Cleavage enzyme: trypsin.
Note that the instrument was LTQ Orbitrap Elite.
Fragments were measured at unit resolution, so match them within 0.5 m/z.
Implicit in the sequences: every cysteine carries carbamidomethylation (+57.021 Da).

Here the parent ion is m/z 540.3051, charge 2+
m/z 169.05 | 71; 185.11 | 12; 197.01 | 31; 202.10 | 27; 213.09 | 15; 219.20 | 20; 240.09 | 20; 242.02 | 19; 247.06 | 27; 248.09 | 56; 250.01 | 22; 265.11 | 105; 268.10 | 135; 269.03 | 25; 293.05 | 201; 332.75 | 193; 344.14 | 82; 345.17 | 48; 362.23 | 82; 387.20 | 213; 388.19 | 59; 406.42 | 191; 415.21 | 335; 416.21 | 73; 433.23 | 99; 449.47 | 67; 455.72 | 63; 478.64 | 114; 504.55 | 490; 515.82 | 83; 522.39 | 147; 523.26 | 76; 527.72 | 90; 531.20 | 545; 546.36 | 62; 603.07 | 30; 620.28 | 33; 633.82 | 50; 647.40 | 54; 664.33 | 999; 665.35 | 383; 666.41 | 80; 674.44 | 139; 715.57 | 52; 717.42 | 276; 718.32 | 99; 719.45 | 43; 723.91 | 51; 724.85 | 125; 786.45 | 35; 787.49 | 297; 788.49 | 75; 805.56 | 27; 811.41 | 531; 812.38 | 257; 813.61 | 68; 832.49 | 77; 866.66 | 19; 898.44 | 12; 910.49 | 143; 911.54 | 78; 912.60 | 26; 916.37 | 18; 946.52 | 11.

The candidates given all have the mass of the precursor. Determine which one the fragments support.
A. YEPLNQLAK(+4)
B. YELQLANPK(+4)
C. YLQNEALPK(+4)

B, namely YELQLANPK(+4). The b and y ions that match come to 3 for A, 12 for B and 4 for C.

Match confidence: almost certain
Ions assigned:
248.09 → y(2)+
265.11 → a(2)+
293.05 → b(2)+
344.14 → y(3)-H2O+
362.23 → y(3)+
433.23 → y(4)+
531.20 → precursor-H2O++
546.36 → y(5)+
647.40 → b(5)+
674.44 → y(6)+
787.49 → y(7)+
788.49 → y(7)+ M+1
832.49 → b(7)+